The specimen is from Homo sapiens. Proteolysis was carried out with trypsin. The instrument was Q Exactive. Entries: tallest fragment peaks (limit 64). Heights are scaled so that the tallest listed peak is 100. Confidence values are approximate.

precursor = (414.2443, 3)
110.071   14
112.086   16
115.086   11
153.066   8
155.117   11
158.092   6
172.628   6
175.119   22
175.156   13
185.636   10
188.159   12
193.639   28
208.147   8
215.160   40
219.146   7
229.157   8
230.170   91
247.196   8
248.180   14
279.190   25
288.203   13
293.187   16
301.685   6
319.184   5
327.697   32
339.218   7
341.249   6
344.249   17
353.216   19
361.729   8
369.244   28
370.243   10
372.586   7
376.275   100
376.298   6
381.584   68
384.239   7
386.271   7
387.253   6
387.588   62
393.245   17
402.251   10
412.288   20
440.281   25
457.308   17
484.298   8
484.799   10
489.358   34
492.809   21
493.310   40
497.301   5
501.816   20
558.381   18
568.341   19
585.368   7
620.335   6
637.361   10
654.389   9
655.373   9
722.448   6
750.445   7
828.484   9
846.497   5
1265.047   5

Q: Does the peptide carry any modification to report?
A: Yes, the following: a TMT 6/10/11-plex tag on the N-terminus, phosphorylation on T5 and a TMT 6/10/11-plex tag on K7.

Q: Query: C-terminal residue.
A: Lysine, written K.

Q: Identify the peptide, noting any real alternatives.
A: [+229.1629]-RAAGT[+79.9663]VK[+229.1629] (90%)

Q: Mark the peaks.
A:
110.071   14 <?>
112.086   16 <imm(R-NH3)>
115.086   11 <?>
153.066   8 <?>
155.117   11 <?>
158.092   6 <?>
172.628   6 <?>
175.119   22 <?>
175.156   13 <?>
185.636   10 <?>
188.159   12 <?>
193.639   28 <b1++>
208.147   8 <?>
215.160   40 <?>
219.146   7 <?>
229.157   8 <b2++>
230.170   91 <whole tag>
247.196   8 <?>
248.180   14 <?>
279.190   25 <?>
288.203   13 <?>
293.187   16 <b4++>
301.685   6 <?>
319.184   5 <?>
327.697   32 <?>
339.218   7 <?>
341.249   6 <?>
344.249   17 <?>
353.216   19 <?>
361.729   8 <?>
369.244   28 <?>
370.243   10 <?>
372.586   7 <?>
376.275   100 <y1>
376.298   6 <?>
381.584   68 <parent-H3PO4+++>
384.239   7 <b6-H3PO4++>
386.271   7 <b1>
387.253   6 <?>
387.588   62 <?>
393.245   17 <?>
402.251   10 <?>
412.288   20 <?>
440.281   25 <b2-NH3>
457.308   17 <b2>
484.298   8 <?>
484.799   10 <?>
489.358   34 <?>
492.809   21 <?>
493.310   40 <?>
497.301   5 <?>
501.816   20 <?>
558.381   18 <y3-H3PO4>
568.341   19 <b4-NH3>
585.368   7 <b4>
620.335   6 <?>
637.361   10 <?>
654.389   9 <?>
655.373   9 <?>
722.448   6 <?>
750.445   7 <?>
828.484   9 <?>
846.497   5 <?>
1265.047   5 <?>